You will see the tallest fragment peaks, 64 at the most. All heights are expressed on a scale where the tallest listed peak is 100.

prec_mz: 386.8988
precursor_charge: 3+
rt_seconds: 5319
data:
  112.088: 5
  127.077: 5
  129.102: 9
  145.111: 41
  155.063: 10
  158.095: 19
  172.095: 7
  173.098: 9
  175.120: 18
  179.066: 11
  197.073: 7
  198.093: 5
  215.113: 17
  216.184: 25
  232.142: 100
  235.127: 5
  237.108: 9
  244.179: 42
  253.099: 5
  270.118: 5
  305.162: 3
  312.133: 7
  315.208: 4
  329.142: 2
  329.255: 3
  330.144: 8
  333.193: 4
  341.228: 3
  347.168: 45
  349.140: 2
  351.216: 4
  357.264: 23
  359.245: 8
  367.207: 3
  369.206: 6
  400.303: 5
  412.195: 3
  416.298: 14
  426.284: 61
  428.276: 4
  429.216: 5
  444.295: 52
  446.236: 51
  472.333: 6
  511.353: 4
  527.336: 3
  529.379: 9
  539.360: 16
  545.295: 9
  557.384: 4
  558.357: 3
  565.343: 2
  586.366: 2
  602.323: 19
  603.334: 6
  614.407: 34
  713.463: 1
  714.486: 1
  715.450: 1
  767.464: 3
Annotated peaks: 175.120 (y1 +R) | 232.142 (y2 +G) | 347.168 (y3 +D) | 446.236 (y4 +V) | 545.295 (y5 +V) | 602.323 (y6 +G) | 244.179 (b1 +(itraq4)-V) | 357.264 (b2 +L) | 444.295 (b3 +S) | 557.384 (b4 +L) | 614.407 (b5 +G) | 713.463 (b6 +V) | 158.095 (y1-NH3) | 215.113 (y2-NH3) | 330.144 (y3-NH3) | 429.216 (y4-NH3) | 426.284 (b3-H2O) | 539.360 (b4-H2O) | 216.184 (a1) | 416.298 (a3) | 112.088 (immonium R-NH3) | 145.111 (cleaved tag)
First choice: (itraq4)-VLSLGVVDGR
Posterior probability: 0.99
Close rivals: none close
Modified residues: an iTRAQ 4-plex tag on the N-terminus; Formula: C48[13C]3H91N14[15N]O15; Matched intensity: 77%; Backbone bonds with an ion: 9 of 9; Protein: 5-methyltetrahydropteroyltriglutamate--homocysteine methyltransferase (metE, B5ELU7); Protein's organism: Acidithiobacillus ferrooxidans; Neutral mass: 1157.675 Da; Order taken from the database: none

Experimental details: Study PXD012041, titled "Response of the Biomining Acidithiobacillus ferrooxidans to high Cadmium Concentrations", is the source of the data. The sample under study is from Acidithiobacillus ferrooxidans ATCC 53993. Sample details: strain: ATCC 53993; material: cells; itraq mix: control (114), adapted to 100 mM CdSO4 (115), 60 min shock in 75 mM CdSO4 (116). Protease used: trypsin. Data were collected on TripleTOF 5600.